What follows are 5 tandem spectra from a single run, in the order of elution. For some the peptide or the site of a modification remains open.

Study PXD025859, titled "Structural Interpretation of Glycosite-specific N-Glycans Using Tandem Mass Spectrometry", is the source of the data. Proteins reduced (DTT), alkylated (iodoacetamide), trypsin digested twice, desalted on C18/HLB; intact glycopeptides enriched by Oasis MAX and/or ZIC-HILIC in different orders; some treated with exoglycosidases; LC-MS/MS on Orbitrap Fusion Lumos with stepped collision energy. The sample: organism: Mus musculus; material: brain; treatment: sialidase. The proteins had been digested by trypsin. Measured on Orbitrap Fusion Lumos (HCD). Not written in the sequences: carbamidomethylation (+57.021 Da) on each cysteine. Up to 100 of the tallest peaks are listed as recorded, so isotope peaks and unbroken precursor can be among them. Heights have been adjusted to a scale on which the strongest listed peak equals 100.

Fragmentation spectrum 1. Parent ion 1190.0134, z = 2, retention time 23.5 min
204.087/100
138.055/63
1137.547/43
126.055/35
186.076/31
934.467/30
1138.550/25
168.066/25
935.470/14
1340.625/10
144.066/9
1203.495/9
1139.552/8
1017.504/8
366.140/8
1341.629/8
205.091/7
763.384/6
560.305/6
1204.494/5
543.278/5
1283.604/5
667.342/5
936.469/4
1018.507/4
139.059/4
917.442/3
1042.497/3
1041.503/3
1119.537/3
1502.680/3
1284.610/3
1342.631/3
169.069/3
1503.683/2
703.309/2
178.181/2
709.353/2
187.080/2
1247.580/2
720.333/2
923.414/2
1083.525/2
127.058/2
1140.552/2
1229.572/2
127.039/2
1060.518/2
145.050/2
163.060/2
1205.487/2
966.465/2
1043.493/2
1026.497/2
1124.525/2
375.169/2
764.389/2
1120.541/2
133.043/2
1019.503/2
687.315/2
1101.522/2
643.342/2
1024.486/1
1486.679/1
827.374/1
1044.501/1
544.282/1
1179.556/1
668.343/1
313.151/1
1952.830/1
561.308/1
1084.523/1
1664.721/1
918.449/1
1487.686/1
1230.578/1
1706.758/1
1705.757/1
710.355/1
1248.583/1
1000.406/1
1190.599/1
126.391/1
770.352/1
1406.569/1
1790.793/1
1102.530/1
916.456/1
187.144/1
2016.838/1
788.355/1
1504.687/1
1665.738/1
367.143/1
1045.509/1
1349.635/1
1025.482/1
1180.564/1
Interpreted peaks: 560.31 [y5], 720.33 [y6], 375.17 [b3], 687.32 [b6], 788.36 [b7], 543.28 [y5-NH3], 703.31 [y6-NH3], 770.35 [b7-H2O], 187.14 [a2], 138.06 [oxonium HexNAc fragment], 144.07 [oxonium HexNAc fragment], 168.07 [oxonium HexNAc-2H2O], 186.08 [oxonium HexNAc-H2O], 204.09 [oxonium HexNAc], 366.14 [oxonium HexHexNAc], 934.47 [Y0], 1137.55 [Y1], 1283.60 [Y1+Fuc], 1340.63 [Y2], 1486.68 [Y2+Fuc], 1502.68 [Y3], 1664.72 [Y4], 313.15 [int PNT], 133.04 [imm(C(cam))], 139.06 [oxonium HexNAc fragment 13C], 169.07 [oxonium HexNAc-2H2O 13C], 187.08 [oxonium HexNAc-H2O 13C], 205.09 [oxonium HexNAc 13C], 367.14 [oxonium HexHexNAc 13C], 544.28 [y5-NH3 13C], 561.31 [y5 13C], 935.47 [Y0 13C], 936.47 [Y0 13C2], 1138.55 [Y1 13C], 1139.55 [Y1 13C2], 1140.55 [Y1 13C3], 1284.61 [Y1+Fuc 13C], 1341.63 [Y2 13C], 1342.63 [Y2 13C2], 1487.69 [Y2+Fuc 13C], 1503.68 [Y3 13C], 1504.69 [Y3 13C2], 1665.74 [Y4 13C]
Top hit: TLCPNTTK, glycosylated (about 1445 Da of glycan, composition uncertain) [0.90]

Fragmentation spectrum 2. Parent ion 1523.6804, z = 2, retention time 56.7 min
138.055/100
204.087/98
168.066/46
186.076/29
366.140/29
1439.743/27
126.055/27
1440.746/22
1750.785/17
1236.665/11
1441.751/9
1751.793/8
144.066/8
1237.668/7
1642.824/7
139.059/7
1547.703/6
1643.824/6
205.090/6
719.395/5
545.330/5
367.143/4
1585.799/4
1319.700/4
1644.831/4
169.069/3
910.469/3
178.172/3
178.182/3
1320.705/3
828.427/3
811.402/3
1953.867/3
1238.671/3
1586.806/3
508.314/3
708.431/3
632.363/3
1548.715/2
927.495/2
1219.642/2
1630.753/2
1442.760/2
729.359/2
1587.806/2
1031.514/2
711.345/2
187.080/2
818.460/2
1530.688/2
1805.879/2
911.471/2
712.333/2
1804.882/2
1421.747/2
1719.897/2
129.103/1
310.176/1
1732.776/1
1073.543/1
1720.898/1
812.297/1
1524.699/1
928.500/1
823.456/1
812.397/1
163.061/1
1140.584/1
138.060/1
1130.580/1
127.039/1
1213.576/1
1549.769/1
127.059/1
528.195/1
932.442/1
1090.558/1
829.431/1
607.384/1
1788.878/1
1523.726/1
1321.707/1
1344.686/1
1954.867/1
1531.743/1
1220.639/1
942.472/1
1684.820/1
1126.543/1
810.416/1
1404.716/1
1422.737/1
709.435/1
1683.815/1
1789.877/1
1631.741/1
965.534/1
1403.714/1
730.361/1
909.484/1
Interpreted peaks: 310.18 [y2], 508.31 [y4], 607.38 [y5], 708.43 [y6], 823.46 [y7], 729.36 [b6], 828.43 [b7], 927.50 [b8], 1090.56 [b9], 129.10 [y1-H2O], 711.35 [b6-H2O], 712.33 [b6-NH3], 810.42 [b7-H2O], 811.40 [b7-NH3], 910.47 [b8-NH3], 138.06 [oxonium HexNAc fragment], 144.07 [oxonium HexNAc fragment], 168.07 [oxonium HexNAc-2H2O], 186.08 [oxonium HexNAc-H2O], 204.09 [oxonium HexNAc], 366.14 [oxonium HexHexNAc], 528.20 [oxonium Hex2HexNAc], 1236.67 [Y0], 1439.74 [Y1], 1585.80 [Y1+Fuc], 1642.82 [Y2], 1788.88 [Y2+Fuc], 1804.88 [Y3], 139.06 [oxonium HexNAc fragment 13C], 169.07 [oxonium HexNAc-2H2O 13C], 187.08 [oxonium HexNAc-H2O 13C], 205.09 [oxonium HexNAc 13C], 367.14 [oxonium HexHexNAc 13C], 709.44 [y6 13C], 730.36 [b6 13C], 829.43 [b7 13C], 911.47 [b8-NH3 13C], 928.50 [b8 13C], 1237.67 [Y0 13C], 1238.67 [Y0 13C2], 1440.75 [Y1 13C], 1441.75 [Y1 13C2], 1442.76 [Y1 13C3], 1586.81 [Y1+Fuc 13C], 1587.81 [Y1+Fuc 13C2], 1643.82 [Y2 13C], 1644.83 [Y2 13C2], 1789.88 [Y2+Fuc 13C], 1805.88 [Y3 13C]
Top hit: WINDTVVVYK, glycosylated (about 1810 Da of glycan, composition uncertain) [0.90]

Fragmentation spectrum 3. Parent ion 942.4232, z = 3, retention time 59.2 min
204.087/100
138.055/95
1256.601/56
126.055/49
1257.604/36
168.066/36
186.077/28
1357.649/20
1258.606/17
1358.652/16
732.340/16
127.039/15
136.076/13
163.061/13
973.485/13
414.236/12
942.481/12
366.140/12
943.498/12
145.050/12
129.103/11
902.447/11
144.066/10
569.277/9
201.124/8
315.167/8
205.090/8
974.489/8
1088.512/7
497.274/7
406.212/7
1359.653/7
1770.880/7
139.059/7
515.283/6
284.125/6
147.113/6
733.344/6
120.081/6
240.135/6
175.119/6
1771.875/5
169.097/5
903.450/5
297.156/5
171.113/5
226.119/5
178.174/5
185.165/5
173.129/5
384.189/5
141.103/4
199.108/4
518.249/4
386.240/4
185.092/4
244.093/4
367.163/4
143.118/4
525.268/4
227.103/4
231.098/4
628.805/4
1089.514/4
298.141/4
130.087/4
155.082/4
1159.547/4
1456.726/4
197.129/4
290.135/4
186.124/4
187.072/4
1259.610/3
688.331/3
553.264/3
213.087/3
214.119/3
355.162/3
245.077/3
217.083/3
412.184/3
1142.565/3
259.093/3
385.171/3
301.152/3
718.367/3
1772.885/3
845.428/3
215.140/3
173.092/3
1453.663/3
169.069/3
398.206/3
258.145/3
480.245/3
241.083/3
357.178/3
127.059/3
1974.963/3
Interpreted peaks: none
Top hit: none found

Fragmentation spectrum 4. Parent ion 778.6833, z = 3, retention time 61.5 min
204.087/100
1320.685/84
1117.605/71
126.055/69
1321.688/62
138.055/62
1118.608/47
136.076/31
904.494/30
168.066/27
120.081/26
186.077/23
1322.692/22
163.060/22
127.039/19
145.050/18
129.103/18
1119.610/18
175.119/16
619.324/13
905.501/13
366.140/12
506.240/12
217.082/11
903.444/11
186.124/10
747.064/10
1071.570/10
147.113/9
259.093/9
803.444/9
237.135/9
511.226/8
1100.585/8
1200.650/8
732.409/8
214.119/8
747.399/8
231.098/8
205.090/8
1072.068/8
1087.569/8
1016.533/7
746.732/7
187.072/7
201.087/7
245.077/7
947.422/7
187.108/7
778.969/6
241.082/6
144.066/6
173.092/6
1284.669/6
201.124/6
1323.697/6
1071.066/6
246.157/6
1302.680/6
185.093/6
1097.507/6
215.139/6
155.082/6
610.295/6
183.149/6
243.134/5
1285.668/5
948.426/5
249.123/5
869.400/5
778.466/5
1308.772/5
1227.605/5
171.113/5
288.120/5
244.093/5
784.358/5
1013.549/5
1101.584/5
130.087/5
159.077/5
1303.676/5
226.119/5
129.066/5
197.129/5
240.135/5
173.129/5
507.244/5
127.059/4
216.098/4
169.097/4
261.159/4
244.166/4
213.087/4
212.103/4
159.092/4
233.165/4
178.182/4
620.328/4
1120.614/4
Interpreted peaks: 175.12 [y1], 246.16 [y2], 506.24 [y4], 619.32 [y5], 732.41 [y6], 803.44 [y7], 904.49 [y8], 214.12 [b2], 186.12 [a2], 138.06 [oxonium HexNAc fragment], 144.07 [oxonium HexNAc fragment], 168.07 [oxonium HexNAc-2H2O], 186.08 [oxonium HexNAc-H2O], 204.09 [oxonium HexNAc], 366.14 [oxonium HexHexNAc], 1117.61 [Y0], 1320.69 [Y1], 155.08 [int TA-H2O], 173.09 [int TA], 173.13 [int VT-CO], 201.09 [int EA], 201.12 [int VT], 205.09 [oxonium HexNAc 13C], 507.24 [y4 13C], 620.33 [y5 13C], 905.50 [y8 13C], 1118.61 [Y0 13C], 1119.61 [Y0 13C2], 1120.61 [Y0 13C3], 1321.69 [Y1 13C], 1322.69 [Y1 13C2], 1323.70 [Y1 13C3]
Top hit: N(HexNAc2Hex5)VTALLMEAR [0.90]
Explained intensity: 55%
Backbone bonds with an ion: 7 of 9
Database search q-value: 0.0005

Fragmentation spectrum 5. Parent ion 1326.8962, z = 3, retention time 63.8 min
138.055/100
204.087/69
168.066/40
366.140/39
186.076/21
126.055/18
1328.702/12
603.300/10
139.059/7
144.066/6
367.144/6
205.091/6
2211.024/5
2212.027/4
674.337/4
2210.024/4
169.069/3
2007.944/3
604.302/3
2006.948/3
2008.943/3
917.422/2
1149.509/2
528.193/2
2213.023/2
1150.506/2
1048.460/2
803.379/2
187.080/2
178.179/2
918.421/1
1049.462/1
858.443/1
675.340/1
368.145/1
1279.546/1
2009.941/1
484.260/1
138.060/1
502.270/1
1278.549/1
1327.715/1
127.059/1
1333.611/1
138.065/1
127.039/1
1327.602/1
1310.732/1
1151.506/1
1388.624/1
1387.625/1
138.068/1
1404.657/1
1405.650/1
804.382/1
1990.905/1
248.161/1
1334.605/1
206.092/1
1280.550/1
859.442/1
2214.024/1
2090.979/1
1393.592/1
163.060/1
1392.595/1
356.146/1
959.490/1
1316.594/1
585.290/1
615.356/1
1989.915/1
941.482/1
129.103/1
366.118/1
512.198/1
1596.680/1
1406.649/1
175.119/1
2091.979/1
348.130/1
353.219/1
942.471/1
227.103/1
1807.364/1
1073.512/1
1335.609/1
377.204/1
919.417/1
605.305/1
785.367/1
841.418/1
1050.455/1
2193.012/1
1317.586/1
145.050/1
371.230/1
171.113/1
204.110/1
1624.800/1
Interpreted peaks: 603.30 [y5], 674.34 [y6], 803.38 [y7], 917.42 [y8], 1048.46 [y9], 1149.51 [y10], 1278.55 [y11], 502.27 [b5], 858.44 [b8], 129.10 [y1-H2O], 484.26 [b5-H2O], 138.06 [oxonium HexNAc fragment], 144.07 [oxonium HexNAc fragment], 168.07 [oxonium HexNAc-2H2O], 186.08 [oxonium HexNAc-H2O], 204.09 [oxonium HexNAc], 366.14 [oxonium HexHexNAc], 528.19 [oxonium Hex2HexNAc], 2006.95 [Y0], 2210.02 [Y1], 227.10 [int PE], 356.15 [int PEE], 169.07 [oxonium HexNAc-2H2O 13C], 187.08 [oxonium HexNAc-H2O 13C], 205.09 [oxonium HexNAc 13C], 206.09 [oxonium HexNAc 13C2], 367.14 [oxonium HexHexNAc 13C], 368.15 [oxonium HexHexNAc 13C2], 604.30 [y5 13C], 605.31 [y5 13C2], 675.34 [y6 13C], 804.38 [y7 13C], 859.44 [b8 13C], 918.42 [y8 13C], 919.42 [y8 13C2], 1049.46 [y9 13C], 1150.51 [y10 13C], 1151.51 [y10 13C2], 1279.55 [y11 13C], 1280.55 [y11 13C2], 2007.94 [Y0 13C], 2008.94 [Y0 13C2], 2009.94 [Y0 13C3], 2211.02 [Y1 13C], 2212.03 [Y1 13C2], 2213.02 [Y1 13C3]
Top hit: AVISMLNETMNEAPEETK, glycosylated (about 1972 Da of glycan, composition uncertain) [0.90]